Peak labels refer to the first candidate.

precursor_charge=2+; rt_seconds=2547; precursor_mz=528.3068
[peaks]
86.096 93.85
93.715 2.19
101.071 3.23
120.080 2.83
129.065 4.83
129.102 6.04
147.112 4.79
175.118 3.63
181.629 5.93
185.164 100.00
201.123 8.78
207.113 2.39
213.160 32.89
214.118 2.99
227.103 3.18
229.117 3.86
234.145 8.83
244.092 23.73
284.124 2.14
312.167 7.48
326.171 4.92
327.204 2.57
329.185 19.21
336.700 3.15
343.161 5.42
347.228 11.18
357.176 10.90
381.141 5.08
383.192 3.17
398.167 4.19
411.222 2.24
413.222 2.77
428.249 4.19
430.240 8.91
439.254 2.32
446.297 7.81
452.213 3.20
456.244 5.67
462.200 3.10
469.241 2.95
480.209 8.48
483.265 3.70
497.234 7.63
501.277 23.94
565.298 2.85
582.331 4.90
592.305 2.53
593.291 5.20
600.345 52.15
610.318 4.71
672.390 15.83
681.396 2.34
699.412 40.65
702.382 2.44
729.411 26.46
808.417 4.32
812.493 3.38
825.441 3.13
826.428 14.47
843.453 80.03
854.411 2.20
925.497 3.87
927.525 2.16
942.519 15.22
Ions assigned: 86.096 imm. L/I, 129.102 y1-H2O, 147.112 y1, 185.164 a2, 201.123 int. LS, 213.160 b2, 214.118 int. VN, 227.103 int. PE, 229.117 int. EV, 234.145 y2, 284.124 int. GPE, 326.171 int. PEV, 327.204 b3, 336.700 y6(2+), 347.228 y3, 383.192 int. GPEV, 398.167 int. NGPE, 413.222 y8-H2O(2+), 439.254 int. PEVL, 446.297 y4, 592.305 b6-H2O, 593.291 b6-NH3, 610.318 b6, 672.390 y6, 729.411 y7, 825.441 y8-H2O, 826.428 y8-NH3, 843.453 y8, 925.497 y9-NH3, 942.519 y9
Candidates, best first:
  IVNGPEVLSK, probability 99%
Elemental formula: C47H82N12O15
Monoisotopic mass: 1054.6023 Da
Precursor error: -3.0 ppm
Share of listed intensity explained: 63%
Bond coverage: 8 of 9
Precursor neutral mass: 1054.599 Da
Residues whose order the peaks leave open: P5-E6
Probably mixed in: GADIVVATPGR, 2+, precursor 528.29. Ions: 129.065 b2, 175.118 y1, 244.092 b3, 357.176 b4, 430.240 y4, 456.244 b5, 501.277 y5, 600.345 y6, 699.412 y7, 812.493 y8, 927.525 y9

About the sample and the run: Organism: Arabidopsis thaliana. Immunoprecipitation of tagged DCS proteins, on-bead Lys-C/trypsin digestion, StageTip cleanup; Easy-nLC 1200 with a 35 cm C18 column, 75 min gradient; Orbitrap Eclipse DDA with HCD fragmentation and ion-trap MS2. Sample conditions: genotype: DCS3 overexpression (HA tag); treatment: immunoprecipitation bait DCS3 (HA tag). Protease used: trypsin. MS/MS fragmentation: HCD.